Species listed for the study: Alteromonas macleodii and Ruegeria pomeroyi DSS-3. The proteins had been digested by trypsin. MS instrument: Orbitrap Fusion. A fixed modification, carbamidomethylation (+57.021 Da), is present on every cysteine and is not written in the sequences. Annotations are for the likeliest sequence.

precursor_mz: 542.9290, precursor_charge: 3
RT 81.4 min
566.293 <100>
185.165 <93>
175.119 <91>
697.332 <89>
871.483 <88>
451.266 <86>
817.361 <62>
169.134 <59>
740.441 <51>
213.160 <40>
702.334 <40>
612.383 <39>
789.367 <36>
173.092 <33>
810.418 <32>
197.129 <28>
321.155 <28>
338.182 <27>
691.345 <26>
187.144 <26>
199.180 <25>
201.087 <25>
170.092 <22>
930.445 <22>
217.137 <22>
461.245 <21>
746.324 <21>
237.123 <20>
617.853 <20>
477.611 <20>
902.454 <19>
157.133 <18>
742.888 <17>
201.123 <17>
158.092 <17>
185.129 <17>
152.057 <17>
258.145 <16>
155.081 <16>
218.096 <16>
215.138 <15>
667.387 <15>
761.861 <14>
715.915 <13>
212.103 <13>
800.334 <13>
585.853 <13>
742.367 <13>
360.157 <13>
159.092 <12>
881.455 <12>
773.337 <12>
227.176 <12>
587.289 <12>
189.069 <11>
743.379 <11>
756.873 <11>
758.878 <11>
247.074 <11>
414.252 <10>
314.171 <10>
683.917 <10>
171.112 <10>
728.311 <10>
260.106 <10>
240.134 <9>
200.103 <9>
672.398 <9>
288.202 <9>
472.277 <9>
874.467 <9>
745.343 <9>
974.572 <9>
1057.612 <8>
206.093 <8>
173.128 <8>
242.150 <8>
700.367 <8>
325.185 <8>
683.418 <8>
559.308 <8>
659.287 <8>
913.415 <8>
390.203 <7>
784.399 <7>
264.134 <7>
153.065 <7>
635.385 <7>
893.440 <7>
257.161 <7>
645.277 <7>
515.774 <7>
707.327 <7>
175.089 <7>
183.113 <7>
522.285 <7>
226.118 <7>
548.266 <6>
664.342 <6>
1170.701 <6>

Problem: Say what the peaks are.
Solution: 175.119 [y1 +R]; 338.182 [y2 +Y]; 451.266 [y3 +I]; 566.293 [y4 +D]; 697.332 [y5 +M]; 810.418 [y6 +L]; 881.455 [y7 +A]; 691.345 [y11²⁺]; 756.873 [y12²⁺ +M]; 645.277 [b5]; 746.324 [b6 +T]; 817.361 [b7 +A]; 930.445 [b8 +L]; 158.092 [y1-NH3]; 321.155 [y2-NH3]; 728.311 [b6-H2O]; 800.334 [b7-NH3]; 913.415 [b8-NH3]; 218.096 [a2]; 789.367 [a7]; 902.454 [a8]; 360.157 [internal LMD]

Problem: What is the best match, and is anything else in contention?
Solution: NMNRETALMDIYR
How sure: 99%
Alternatives: none close

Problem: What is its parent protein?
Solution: DNA-directed RNA polymerase subunit beta (rpoB, Q5LMQ5, Ruegeria pomeroyi), residues 376 to 388.

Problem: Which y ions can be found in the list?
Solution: y1, y2, y3, y4, y5, y6, y7, y11 and y12.